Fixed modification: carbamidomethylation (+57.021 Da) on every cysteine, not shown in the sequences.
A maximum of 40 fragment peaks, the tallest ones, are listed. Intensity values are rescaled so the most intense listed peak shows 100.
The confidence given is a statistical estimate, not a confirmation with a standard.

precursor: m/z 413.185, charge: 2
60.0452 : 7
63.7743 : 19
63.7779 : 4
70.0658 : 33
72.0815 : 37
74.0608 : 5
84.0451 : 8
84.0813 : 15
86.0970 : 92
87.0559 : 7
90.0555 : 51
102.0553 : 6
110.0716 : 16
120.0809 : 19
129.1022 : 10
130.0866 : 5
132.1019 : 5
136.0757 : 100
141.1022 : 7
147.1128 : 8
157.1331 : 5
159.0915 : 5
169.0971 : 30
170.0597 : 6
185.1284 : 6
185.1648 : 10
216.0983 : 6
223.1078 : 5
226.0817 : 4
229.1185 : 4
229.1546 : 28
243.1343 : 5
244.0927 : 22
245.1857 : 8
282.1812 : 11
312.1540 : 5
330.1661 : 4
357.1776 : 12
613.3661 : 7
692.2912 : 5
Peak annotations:
  90.0555 y1 +A
  244.0927 b2 +NE
  357.1776 b3 +L
  226.0817 b2-H2O
  87.0559 a1
  216.0983 a2
  243.1343 internal EL
  312.1540 internal LES-H2O
  330.1661 internal LES
  60.0452 imm S
  84.0451 imm E-H2O
  86.0970 imm L/I
  102.0553 imm E
  136.0757 imm Y
Peptide candidates: {"NELESYA": "uncertain"}
Neutral mass: 824.355 Da

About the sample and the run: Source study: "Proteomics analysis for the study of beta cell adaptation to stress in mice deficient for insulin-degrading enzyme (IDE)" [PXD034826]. This one is from Mus musculus. Sample details: strain: NOD; material: pancreatic islets. Digested with trypsin. For these measurements the instrument was timsTOF. These are deconvoluted peaks, so an ion of higher charge, the precursor included, can appear at its 1+ m/z.